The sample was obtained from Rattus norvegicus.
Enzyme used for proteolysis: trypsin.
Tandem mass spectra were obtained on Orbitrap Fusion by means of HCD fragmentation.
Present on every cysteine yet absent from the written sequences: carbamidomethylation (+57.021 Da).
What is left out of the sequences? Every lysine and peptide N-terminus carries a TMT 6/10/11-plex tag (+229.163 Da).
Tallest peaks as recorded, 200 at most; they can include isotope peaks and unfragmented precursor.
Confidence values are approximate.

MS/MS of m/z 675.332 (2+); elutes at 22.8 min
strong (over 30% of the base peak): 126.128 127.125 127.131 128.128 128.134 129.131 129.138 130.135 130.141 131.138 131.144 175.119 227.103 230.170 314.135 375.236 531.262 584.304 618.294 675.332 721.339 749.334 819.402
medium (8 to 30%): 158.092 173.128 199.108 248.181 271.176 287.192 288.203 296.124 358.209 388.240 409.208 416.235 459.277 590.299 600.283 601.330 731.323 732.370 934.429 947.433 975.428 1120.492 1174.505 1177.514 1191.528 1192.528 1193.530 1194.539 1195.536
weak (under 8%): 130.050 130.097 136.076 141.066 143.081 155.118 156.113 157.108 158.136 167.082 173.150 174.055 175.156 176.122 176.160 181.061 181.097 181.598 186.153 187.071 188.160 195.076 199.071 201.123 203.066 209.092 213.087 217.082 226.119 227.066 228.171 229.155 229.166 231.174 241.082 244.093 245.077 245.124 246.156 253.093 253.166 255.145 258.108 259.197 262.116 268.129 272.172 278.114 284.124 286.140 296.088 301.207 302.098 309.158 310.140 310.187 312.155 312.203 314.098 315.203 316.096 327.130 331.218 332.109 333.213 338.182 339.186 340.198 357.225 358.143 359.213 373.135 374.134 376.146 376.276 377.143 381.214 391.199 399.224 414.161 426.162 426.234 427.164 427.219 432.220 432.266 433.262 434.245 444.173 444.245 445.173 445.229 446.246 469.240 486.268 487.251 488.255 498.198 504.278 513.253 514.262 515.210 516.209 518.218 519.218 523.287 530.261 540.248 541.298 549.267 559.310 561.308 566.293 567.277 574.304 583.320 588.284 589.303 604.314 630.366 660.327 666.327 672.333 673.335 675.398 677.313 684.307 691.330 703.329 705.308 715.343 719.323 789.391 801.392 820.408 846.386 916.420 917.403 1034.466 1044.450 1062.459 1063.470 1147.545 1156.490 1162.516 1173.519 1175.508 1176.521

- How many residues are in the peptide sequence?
  Length: 10 residues.

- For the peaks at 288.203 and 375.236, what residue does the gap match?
  Gap: 87.033 | Match: serine (S) | Residue mass: 87.032

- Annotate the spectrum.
  y1 at 175.119, y2 at 288.203, y3 at 375.236, y4 at 504.278, y5 at 601.330, y6 at 732.370, y7 at 819.402, y8 at 934.429, b1 at 287.192, b2 at 416.235, b3 at 531.262, b4 at 618.294, b5 at 749.334, b6 at 846.386, b7 at 975.428, b8 at 1062.459, y1-H2O at 157.108, y1-NH3 at 158.092, y2-NH3 at 271.176, y3-H2O at 357.225, y3-NH3 at 358.209, y4-H2O at 486.268, y4-NH3 at 487.251, y5-H2O at 583.320, y5-NH3 at 584.304, y6-NH3 at 715.343, y7-H2O at 801.392, y8-H2O at 916.420, y8-NH3 at 917.403, b3-H2O at 513.253, b4-H2O at 600.283, b5-H2O at 731.323, b8-H2O at 1044.450, a1 at 259.197, a2 at 388.240, a4 at 590.299, a5 at 721.339, a7 at 947.433, a8 at 1034.466, precursor-H2O 2+ at 666.327, precursor 2+ at 675.332, internal-SL-CO at 173.128, internal-ES-H2O at 199.071, internal-PE-CO at 199.108, internal-SL at 201.123, internal-DS at 203.066, internal-PE-H2O at 209.092, internal-ES at 217.082, internal-ED-H2O at 227.066, internal-PE at 227.103, internal-ED at 245.077, internal-PES-H2O at 296.124, internal-EDS-H2O at 314.098, internal-PES at 314.135, internal-EDS at 332.109, internal-MPE at 358.143, internal-PESL at 427.219, internal-SMPE at 445.173, intact tag at 230.170, tag reporter at 126.128, tag reporter at 127.125, tag reporter at 127.131, tag reporter at 128.128, tag reporter at 128.134, tag reporter at 129.131, tag reporter at 129.138, tag reporter at 130.135, tag reporter at 130.141, tag reporter at 131.138, tag reporter at 131.144, y1 isotope at 176.122, intact tag isotope at 231.174, y3-NH3 isotope at 359.213, y4-NH3 isotope at 488.255, y7 isotope at 820.408, b8 isotope at 1063.470

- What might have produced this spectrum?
  GEDSMPESLR
Reliability: 99%